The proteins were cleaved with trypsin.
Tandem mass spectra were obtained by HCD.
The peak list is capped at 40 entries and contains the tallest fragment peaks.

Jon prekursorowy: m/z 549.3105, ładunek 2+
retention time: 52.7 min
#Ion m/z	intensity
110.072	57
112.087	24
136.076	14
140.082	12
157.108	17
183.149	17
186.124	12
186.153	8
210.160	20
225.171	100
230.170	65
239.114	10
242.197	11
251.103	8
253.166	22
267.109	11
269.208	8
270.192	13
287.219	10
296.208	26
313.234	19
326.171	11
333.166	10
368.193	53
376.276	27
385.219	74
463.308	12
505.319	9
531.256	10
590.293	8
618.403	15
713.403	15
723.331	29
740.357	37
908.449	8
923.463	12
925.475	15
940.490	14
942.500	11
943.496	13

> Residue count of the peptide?
Residues: 7.

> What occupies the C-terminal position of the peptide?
K, that is, lysine.

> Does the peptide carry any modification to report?
Reportable modification: yes; a TMT 6/10/11-plex tag on K7.

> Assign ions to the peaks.
m/z 376.276: y1 +K[+229.1629]
m/z 463.308: y2 +S
m/z 713.403: y4 +YS
m/z 270.192: b2 +RL
m/z 385.219: b3 +D
m/z 253.166: b2-NH3
m/z 368.193: b3-NH3
m/z 531.256: b4-NH3
m/z 242.197: a2
m/z 112.087: imm R-NH3
m/z 136.076: imm Y
m/z 230.170: whole tag

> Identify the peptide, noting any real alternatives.
RLDYSSK[+229.1629], probability 95%

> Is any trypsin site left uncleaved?
Cleavage did not occur after R1; the total is 1.

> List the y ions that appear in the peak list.
y1, y2 and y4.

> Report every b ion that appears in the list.
b2 and b3.

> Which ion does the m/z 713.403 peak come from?
m/z 713.403 = y4; the last 4 residues (YSSK), charge 1+.